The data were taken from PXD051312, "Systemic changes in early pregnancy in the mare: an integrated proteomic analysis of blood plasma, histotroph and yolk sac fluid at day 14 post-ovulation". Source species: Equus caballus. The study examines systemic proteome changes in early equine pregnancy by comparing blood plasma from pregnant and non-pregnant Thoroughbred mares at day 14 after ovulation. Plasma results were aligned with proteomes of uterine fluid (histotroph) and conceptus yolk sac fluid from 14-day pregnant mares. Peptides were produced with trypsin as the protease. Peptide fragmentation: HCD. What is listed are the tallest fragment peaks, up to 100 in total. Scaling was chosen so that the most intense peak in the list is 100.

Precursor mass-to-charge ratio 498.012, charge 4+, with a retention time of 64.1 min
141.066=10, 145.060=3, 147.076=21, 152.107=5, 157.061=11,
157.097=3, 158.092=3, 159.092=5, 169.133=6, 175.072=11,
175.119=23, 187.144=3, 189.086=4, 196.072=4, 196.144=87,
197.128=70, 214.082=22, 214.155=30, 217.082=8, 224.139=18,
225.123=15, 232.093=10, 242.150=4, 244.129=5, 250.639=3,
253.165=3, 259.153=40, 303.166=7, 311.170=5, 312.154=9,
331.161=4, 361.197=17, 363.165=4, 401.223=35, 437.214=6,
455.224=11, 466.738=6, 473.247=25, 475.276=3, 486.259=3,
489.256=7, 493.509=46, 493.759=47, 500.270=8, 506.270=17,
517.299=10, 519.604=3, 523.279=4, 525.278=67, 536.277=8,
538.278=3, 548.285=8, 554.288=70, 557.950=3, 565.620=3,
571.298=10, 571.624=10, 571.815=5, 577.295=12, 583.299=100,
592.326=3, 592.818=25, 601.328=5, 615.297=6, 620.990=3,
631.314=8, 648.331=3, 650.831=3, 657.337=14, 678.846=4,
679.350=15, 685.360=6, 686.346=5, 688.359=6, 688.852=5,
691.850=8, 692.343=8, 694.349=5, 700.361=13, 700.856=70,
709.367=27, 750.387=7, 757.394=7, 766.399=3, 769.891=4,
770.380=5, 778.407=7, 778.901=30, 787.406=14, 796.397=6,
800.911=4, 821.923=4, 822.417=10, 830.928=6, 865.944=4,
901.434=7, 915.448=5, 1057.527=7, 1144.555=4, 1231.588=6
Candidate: QLSSGVSEIRQTADRWR 0.99
Mods: none | Molecular formula: C83H137N29O28 | Calculated monoisotopic mass: 1988.0188 Da | From protein: Heat shock protein beta-1 (HSPB1, A0A3Q2GTN6) | Observed mass: 1988.019 Da
Assignments: 583.299 [y_15+++], 700.856 [y_11-NH3++], 554.288 [y_14+++], 525.278 [y_13+++], 493.759 [parent-NH3++++], 493.509 [parent-H2O++++], 259.153 [y_3++], 401.223 [y_9+++], 778.901 [y_13-NH3++], 214.155 [a_2], 709.367 [y_11++], 473.247 [y_11+++], 592.818 [y_9-NH3++], 175.119 [y_1], 214.082 [int. SSG-H2O], 147.076 [int. SS-CO], 224.139 [b_2-H2O], 506.270 [y_12+++], 361.197 [y_2], 225.123 [b_2-NH3], 679.350 [b_13++], 787.406 [y_13++], 657.337 [y_10-NH3++], 700.361 [y_11-H2O++], 157.061 [int. SS-H2O], 455.224 [b_5-H2O], 175.072 [int. SS], 517.299 [y_3], 822.417 [y_14-NH3++], 232.093 [int. SSG], 312.154 [b_3-NH3], 500.270 [y_3-NH3], 536.277 [y_8-NH3++], 217.082 [int. SE], 750.387 [y_12-NH3++], 778.407 [y_13-H2O++], 466.738 [y_7++], 830.928 [y_14++], 615.297 [y_4-NH3], 159.092 [imm(W)], 244.129 [int. SGV], 601.328 [y_9++], 915.448 [y_7-NH3], 311.170 [b_3-H2O], 242.150 [b_2], 189.086 [int. SE-CO], 821.923 [y_14-H2O++], 331.161 [int. SSGV], 620.990 [y_16+++], 145.060 [int. SG], 592.326 [y_9-H2O++], 250.639 [y_3-NH3++], 157.097 [int. GV], 158.092 [y_1-NH3]